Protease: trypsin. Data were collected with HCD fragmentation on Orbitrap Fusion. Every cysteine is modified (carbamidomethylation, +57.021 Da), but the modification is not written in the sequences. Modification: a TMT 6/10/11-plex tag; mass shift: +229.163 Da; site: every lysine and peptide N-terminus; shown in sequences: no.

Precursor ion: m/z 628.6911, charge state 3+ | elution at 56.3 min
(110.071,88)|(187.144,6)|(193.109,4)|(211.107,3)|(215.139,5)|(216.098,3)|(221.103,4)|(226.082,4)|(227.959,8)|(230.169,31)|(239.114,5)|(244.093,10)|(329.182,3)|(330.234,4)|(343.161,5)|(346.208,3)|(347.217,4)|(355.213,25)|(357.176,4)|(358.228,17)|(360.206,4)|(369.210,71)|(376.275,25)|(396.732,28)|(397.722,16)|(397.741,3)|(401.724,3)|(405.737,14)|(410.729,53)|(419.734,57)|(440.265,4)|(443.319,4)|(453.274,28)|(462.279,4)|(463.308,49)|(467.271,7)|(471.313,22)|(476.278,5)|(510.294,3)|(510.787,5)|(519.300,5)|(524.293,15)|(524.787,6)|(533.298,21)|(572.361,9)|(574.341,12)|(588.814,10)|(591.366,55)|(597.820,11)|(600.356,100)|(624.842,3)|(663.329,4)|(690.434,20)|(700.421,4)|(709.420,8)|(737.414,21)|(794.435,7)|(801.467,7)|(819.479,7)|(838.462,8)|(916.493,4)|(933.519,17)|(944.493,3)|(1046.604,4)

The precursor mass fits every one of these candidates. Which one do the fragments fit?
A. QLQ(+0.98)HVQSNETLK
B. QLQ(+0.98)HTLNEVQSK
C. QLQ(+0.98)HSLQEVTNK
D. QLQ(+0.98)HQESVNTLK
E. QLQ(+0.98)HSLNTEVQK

Option B. Number of matched b and y ions: 8 for A, 17 for B, 12 for C, 8 for D and 7 for E.

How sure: almost certain, 99%
Fragment assignments:
immonium H: 110.071
TL-CO internal: 187.144
TL internal: 215.139
QS internal: 216.098
HT-H2O internal: 221.103
NE-H2O internal: 226.082
tag ion: 230.169
HT internal: 239.114
NE internal: 244.093
TLN internal: 329.182
a1: 330.234
NEV internal: 343.161
LNE internal: 357.176
b1: 358.228
b4-H2O(2+): 360.206
b4(2+): 369.210
y1: 376.275
b5-H2O(2+): 410.729
b5(2+): 419.734
a2: 443.319
y2: 463.308
b2: 471.313
b6(2+): 476.278
b7-H2O(2+): 524.293
b7-NH3(2+): 524.787
b7(2+): 533.298
a3: 572.361
b8-H2O(2+): 588.814
y3: 591.366
b8(2+): 597.820
b3: 600.356
y4: 690.434
a4: 709.420
b4: 737.414
y5-H2O: 801.467
y5: 819.479
b5: 838.462
y6-NH3: 916.493
y6: 933.519
y7: 1046.604